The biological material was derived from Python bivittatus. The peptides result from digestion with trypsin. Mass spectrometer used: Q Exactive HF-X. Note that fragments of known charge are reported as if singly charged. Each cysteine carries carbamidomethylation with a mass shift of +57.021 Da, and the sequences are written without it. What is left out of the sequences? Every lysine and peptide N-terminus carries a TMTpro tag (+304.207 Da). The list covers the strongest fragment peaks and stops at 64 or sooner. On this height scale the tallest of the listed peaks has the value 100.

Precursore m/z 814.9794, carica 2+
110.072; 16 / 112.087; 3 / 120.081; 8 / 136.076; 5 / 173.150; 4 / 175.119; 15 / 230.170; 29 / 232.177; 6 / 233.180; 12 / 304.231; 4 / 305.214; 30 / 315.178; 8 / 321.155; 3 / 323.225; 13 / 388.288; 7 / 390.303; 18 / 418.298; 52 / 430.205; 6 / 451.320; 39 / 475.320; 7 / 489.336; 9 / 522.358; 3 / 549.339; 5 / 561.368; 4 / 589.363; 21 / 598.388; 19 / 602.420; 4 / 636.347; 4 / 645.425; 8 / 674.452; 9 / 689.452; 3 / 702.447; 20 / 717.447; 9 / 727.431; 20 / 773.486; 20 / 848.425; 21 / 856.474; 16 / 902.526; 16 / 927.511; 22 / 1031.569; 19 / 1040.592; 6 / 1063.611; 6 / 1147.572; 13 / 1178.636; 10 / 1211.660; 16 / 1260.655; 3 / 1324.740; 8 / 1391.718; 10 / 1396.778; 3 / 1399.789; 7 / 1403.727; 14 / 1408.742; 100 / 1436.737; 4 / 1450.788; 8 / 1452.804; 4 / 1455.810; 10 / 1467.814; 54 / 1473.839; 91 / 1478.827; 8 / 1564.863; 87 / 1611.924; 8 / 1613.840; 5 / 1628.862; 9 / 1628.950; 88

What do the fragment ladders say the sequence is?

The precursor is at m/z 814.9794, its charge is 2+, and its neutral mass is 1627.944 Da.

y series read C-terminus first; origin at water plus a proton (19.018):
y1 451.320: +432.302 = K(+304.21)
y2 598.388: +147.068 = F
y3 727.431: +129.043 = E
y4 856.474: +129.043 = E
y5 927.511: +71.037 = A
y6 1040.592: +113.081 = L/I
y8 1211.660: +171.068 = a gap, perhaps G + N
Final y -> MH+: 417.29 = L/I with the terminal +304.21

b ions, from the N-terminus, starting at a proton (1.007):
b1 418.298: +417.291 = L/I with the terminal +304.21
b2 475.320: +57.022 = G
b3 589.363: +114.043 = N
b4 702.447: +113.084 = L/I
b5 773.486: +71.039 = A
b6 902.526: +129.040 = E
b7 1031.569: +129.043 = E
b8 1178.636: +147.067 = F
Delta mass, final b ion to full peptide (MH+ minus water): 432.30 = K(+304.21)

The matched peptide reads LGNLAEEFK and has a calculated mass of 1627.943 Da. The steps do not tell L from I, so the letters chosen there are not shown by the ladders.

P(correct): 99%
Fragment assignments: 120.081: immonium F, 305.214: whole tag, 390.303: a(1), 418.298: b(1), 451.320: y(1), 475.320: b(2), 561.368: a(3), 589.363: b(3), 598.388: y(2), 674.452: a(4), 702.447: b(4), 727.431: y(3), 773.486: b(5), 856.474: y(4), 902.526: b(6), 927.511: y(5), 1031.569: b(7), 1040.592: y(6), 1178.636: b(8), 1211.660: y(8), 1628.950: precursor